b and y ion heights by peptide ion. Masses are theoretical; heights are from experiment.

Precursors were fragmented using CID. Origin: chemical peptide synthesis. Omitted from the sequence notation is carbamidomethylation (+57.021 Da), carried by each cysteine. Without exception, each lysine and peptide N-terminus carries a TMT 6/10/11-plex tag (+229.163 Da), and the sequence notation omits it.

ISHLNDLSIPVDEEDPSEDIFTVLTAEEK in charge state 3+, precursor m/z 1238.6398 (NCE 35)
376.28 / 11 [y1]
397.74 / 2 [b5++]
430.29 / 2 [b2]
455.25 / 5 [b6++]
505.32 / 18 [y2]
511.80 / 6 [b7++]
555.31 / 7 [b8++]
560.33 / 1 [y8++]
567.35 / 6 [b3]
633.86 / 1 [y9++]
634.36 / 30 [y3]
660.38 / 1 [b10++]
680.43 / 5 [b4]
690.40 / 3 [y10++]
705.40 / 36 [y4]
709.91 / 2 [b11++]
747.92 / 2 [y11++]
767.43 / 5 [b12++]
794.47 / 8 [b5]
806.45 / 64 [y5]
812.44 / 2 [y12++]
831.95 / 4 [b13++]
855.95 / 1 [y13++]
896.47 / 9 [b14++]
904.48 / 8 [y14++]
909.50 / 25 [b6]
919.53 / 100 [y6]
953.98 / 28 [b15++]
961.99 / 7 [y15++]
1002.51 / 6 [b16++]
1018.60 / 28 [y7]
1022.58 / 23 [b7]
1026.51 / 2 [y16++]
1046.03 / 3 [b17++]
1091.04 / 2 [y17++]
1109.62 / 24 [b8]
1110.55 / 25 [b18++]
1119.65 / 42 [y8]
1148.55 / 5 [y18++]
1168.06 / 46 [b19++]
1198.08 / 2 [y19++]
1222.70 / 68 [b9]
1224.60 / 15 [b20++]
1246.61 / 7 [y20++]
1266.71 / 47 [y9]
1298.14 / 29 [b21++]
1303.15 / 6 [y21++]
1319.75 / 1 [b10]
1346.67 / 7 [y22++]
1348.66 / 16 [b22++]
1379.80 / 19 [y10]
1398.19 / 25 [b23++]
1403.21 / 3 [y23++]
1418.82 / 12 [b11]
1454.74 / 54 [b24++]
1460.72 / 2 [y24++]
1494.83 / 20 [y11]
1505.26 / 19 [b25++]
1517.75 / 2 [y25++]
1533.85 / 12 [b12]
1540.78 / 6 [b26++]
1574.29 / 5 [y26++]
1605.30 / 8 [b27++]
1623.87 / 6 [y12]
1642.82 / 1 [y27++]
1662.89 / 4 [b13]
1669.82 / 16 [b28++]
1686.33 / 7 [y28++]
1710.90 / 4 [y13]
1791.93 / 8 [b14]
1807.95 / 46 [y14]
1906.96 / 29 [b15]
1922.98 / 7 [y15]

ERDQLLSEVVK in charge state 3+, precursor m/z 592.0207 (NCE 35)
258.16 / 4 [b2++]
315.67 / 46 [b3++]
359.21 / 6 [b1]
376.28 / 57 [y1]
379.70 / 13 [b4++]
436.25 / 19 [b5++]
475.34 / 94 [y2]
492.79 / 41 [b6++]
515.31 / 1 [b2]
536.30 / 1 [b7++]
572.86 / 2 [y8++]
574.41 / 51 [y3]
600.82 / 100 [b8++]
630.34 / 9 [b3]
650.36 / 51 [b9++]
699.89 / 21 [b10++]
703.46 / 20 [y4]
758.40 / 2 [b4]
790.49 / 44 [y5]
871.48 / 7 [b5]
903.57 / 8 [y6]
984.57 / 7 [b6]
1016.66 / 3 [y7]
1071.60 / 2 [b7]
1144.71 / 8 [y8]
1200.64 / 5 [b8]
1299.71 / 2 [b9]
1398.78 / 2 [b10]

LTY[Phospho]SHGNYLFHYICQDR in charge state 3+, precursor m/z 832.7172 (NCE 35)
290.15 / 4 [y2]
343.25 / 22 [b1]
346.16 / 1 [y5++]
418.20 / 7 [y3]
427.69 / 3 [y6++]
444.30 / 5 [b2]
456.21 / 17 [b5++]
484.73 / 7 [b6++]
496.22 / 14 [y7++]
541.75 / 83 [b7++]
569.76 / 15 [y8++]
578.24 / 29 [y4]
623.28 / 100 [b8++]
626.30 / 15 [y9++]
679.82 / 60 [b9++]
687.33 / 7 [b3]
691.32 / 47 [y5]
707.83 / 24 [y10++]
753.36 / 54 [b10++]
764.85 / 18 [y11++]
774.36 / 20 [b4]
793.36 / 54 [y12++]
821.88 / 41 [b11++]
854.38 / 79 [y6]
861.89 / 13 [y13++]
903.42 / 33 [b12++]
905.41 / 6 [y14++]
911.42 / 27 [b5]
959.96 / 36 [b13++]
968.44 / 13 [b6]
991.44 / 85 [y7]
1026.92 / 4 [y15++]
1039.97 / 13 [b14++]
1077.45 / 22 [y16++]
1082.49 / 14 [b7]
1104.00 / 14 [b15++]
1138.51 / 63 [y8]
1161.52 / 76 [b16++]
1245.55 / 7 [b8]
1251.59 / 20 [y9]
1358.63 / 6 [b9]
1414.66 / 5 [y10]
1505.70 / 12 [b10]
1528.70 / 2 [y11]
1585.72 / 1 [y12]
1722.78 / 1 [y13]

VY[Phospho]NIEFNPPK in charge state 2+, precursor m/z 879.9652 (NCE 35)
329.24 / 4 [b1]
376.28 / 43 [y1]
473.33 / 17 [y2]
570.38 / 83 [y3]
572.27 / 4 [b2]
684.42 / 17 [y4]
686.31 / 9 [b3]
799.40 / 16 [b4]
831.49 / 52 [y5]
928.44 / 22 [b5]
960.54 / 10 [y6]
1073.62 / 4 [y7]
1075.51 / 22 [b6]
1187.66 / 3 [y8]
1189.55 / 100 [b7]
1286.60 / 5 [b8]
1383.65 / 1 [b9]
1430.69 / 3 [y9]

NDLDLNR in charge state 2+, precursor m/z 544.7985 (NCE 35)
175.12 / 6 [y1]
289.16 / 1 [y2]
344.21 / 4 [b1]
402.25 / 81 [y3]
459.24 / 38 [b2]
517.27 / 2 [y4]
572.32 / 4 [b3]
630.36 / 29 [y5]
687.35 / 100 [b4]
745.38 / 3 [y6]
800.44 / 9 [b5]
914.48 / 11 [b6]

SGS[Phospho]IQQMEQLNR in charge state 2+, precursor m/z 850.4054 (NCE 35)
289.16 / 7 [y2]
317.20 / 10 [b1]
374.22 / 12 [b2]
395.70 / 2 [y6++]
402.25 / 11 [y3]
459.73 / 1 [y7++]
530.30 / 59 [y4]
541.22 / 3 [b3]
580.30 / 2 [y9++]
654.31 / 2 [b4]
659.35 / 32 [y5]
663.80 / 4 [y10++]
692.31 / 7 [y11++]
782.36 / 41 [b5]
790.39 / 47 [y6]
910.42 / 21 [b6]
918.45 / 42 [y7]
1041.46 / 21 [b7]
1046.50 / 53 [y8]
1159.59 / 100 [y9]
1170.51 / 37 [b8]
1298.56 / 13 [b9]
1326.59 / 6 [y10]
1383.61 / 5 [y11]
1411.65 / 10 [b10]
1525.69 / 15 [b11]

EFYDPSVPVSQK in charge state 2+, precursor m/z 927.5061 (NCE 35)
359.21 / 6 [b1]
376.28 / 20 [y1]
487.30 / 2 [y7++]
504.33 / 2 [y2]
506.28 / 6 [b2]
591.37 / 8 [y3]
669.34 / 6 [b3]
674.87 / 6 [y10++]
690.43 / 1 [y4]
748.40 / 1 [y11++]
784.37 / 100 [b4]
787.49 / 43 [y5]
881.42 / 9 [b5]
886.56 / 45 [y6]
968.46 / 32 [b6]
973.59 / 4 [y7]
1067.52 / 16 [b7]
1070.64 / 86 [y8]
1185.67 / 6 [y9]
1263.65 / 3 [b9]
1348.73 / 3 [y10]
1350.68 / 1 [b10]
1478.74 / 9 [b11]
1495.80 / 3 [y11]

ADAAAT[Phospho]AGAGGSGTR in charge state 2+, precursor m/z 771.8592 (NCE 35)
276.17 / 1 [y2]
301.21 / 4 [b1]
333.19 / 2 [y3]
416.23 / 51 [b2]
420.22 / 2 [y4]
477.24 / 4 [y5]
487.27 / 8 [b3]
534.26 / 12 [y6]
558.31 / 12 [b4]
605.30 / 8 [y7]
621.76 / 2 [y14++]
629.35 / 16 [b5]
662.32 / 25 [y8]
733.36 / 100 [y9]
881.40 / 1 [b7]
914.37 / 4 [y10]
938.42 / 3 [b8]
985.41 / 4 [y11]
1009.46 / 5 [b9]
1056.45 / 4 [y12]
1066.48 / 2 [b10]
1127.48 / 22 [y13]
1242.51 / 3 [y14]
1368.60 / 1 [b14]

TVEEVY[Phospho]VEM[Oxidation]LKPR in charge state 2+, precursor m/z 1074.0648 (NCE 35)
331.22 / 18 [b1]
430.29 / 37 [b2]
559.33 / 78 [b3]
629.43 / 77 [y3]
688.37 / 100 [b4]
730.38 / 2 [y9++]
742.51 / 40 [y4]
787.44 / 85 [b5]
794.90 / 4 [y10++]
859.43 / 7 [y11++]
889.55 / 57 [y5]
908.96 / 9 [y12++]
938.48 / 22 [b11++]
987.01 / 22 [b12++]
1018.59 / 43 [y6]
1030.47 / 76 [b6]
1117.66 / 29 [y7]
1129.54 / 36 [b7]
1258.58 / 76 [b8]
1360.69 / 39 [y8]
1405.62 / 17 [b9]
1459.76 / 30 [y9]
1518.70 / 33 [b10]
1588.80 / 9 [y10]
1717.84 / 14 [y11]
1816.91 / 9 [y12]
1875.96 / 60 [b11]
1973.01 / 5 [b12]

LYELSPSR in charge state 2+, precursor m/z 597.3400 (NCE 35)
175.12 / 12 [y1]
343.25 / 37 [b1]
344.68 / 3 [y6++]
359.20 / 16 [y3]
446.24 / 10 [y4]
506.32 / 60 [b2]
559.32 / 98 [y5]
635.36 / 100 [b3]
688.36 / 31 [y6]
748.44 / 38 [b4]
835.48 / 95 [b5]
851.43 / 78 [y7]
932.53 / 3 [b6]
1019.56 / 42 [b7]

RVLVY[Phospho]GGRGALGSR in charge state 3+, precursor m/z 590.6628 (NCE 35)
175.12 / 7 [y1]
193.64 / 17 [b1++]
216.63 / 5 [y4++]
243.17 / 12 [b2++]
262.15 / 3 [y2]
299.72 / 35 [b3++]
319.17 / 12 [y3]
349.25 / 22 [b4++]
358.71 / 16 [y7++]
386.27 / 48 [b1]
387.22 / 24 [y8++]
415.73 / 25 [y9++]
432.26 / 16 [y4]
470.76 / 13 [b5++]
485.34 / 31 [b2]
499.28 / 8 [b6++]
503.29 / 22 [y5]
527.79 / 12 [b7++]
537.25 / 17 [y10++]
560.32 / 92 [y6]
598.42 / 17 [b3]
605.84 / 55 [b8++]
634.35 / 25 [b9++]
643.32 / 53 [y12++]
669.87 / 17 [b10++]
692.86 / 91 [y13++]
697.49 / 20 [b4]
716.42 / 1 [y7]
726.41 / 22 [b11++]
754.92 / 13 [b12++]
773.44 / 100 [y8]
798.43 / 40 [b13++]
830.46 / 2 [y9]
940.52 / 5 [b5]
997.54 / 4 [b6]
1054.56 / 5 [b7]
1073.49 / 3 [y10]
1172.56 / 2 [y11]
1285.64 / 1 [y12]

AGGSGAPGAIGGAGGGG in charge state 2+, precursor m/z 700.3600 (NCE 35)
247.10 / 3 [y4]
301.21 / 1 [b1]
318.14 / 2 [y5]
375.16 / 4 [y6]
415.25 / 1 [b3]
432.18 / 35 [y7]
502.28 / 3 [b4]
545.27 / 17 [y8]
559.30 / 2 [b5]
616.30 / 3 [y9]
630.34 / 100 [b6]
673.33 / 1 [y10]
770.38 / 94 [y11]
784.42 / 3 [b8]
841.42 / 2 [y12]
855.45 / 23 [b9]
898.44 / 3 [y13]
968.54 / 60 [b10]
1025.56 / 8 [b11]
1082.58 / 4 [b12]
1099.51 / 1 [y16]
1153.62 / 12 [b13]

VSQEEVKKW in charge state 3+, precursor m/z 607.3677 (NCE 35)
329.24 / 18 [b1]
416.27 / 4 [b2]
460.31 / 9 [y3++]
509.84 / 37 [y4++]
544.33 / 8 [b3]
562.36 / 19 [y2]
574.37 / 50 [y5++]
629.87 / 19 [b7++]
638.89 / 10 [y6++]
673.37 / 19 [b4]
702.92 / 13 [y7++]
746.43 / 100 [y8++]
802.41 / 27 [b5]
808.50 / 4 [b8++]
901.48 / 5 [b6]
919.61 / 5 [y3]
1018.68 / 2 [y4]
1147.72 / 2 [y5]
1258.74 / 1 [b7]
1276.77 / 1 [y6]
1491.86 / 2 [y8]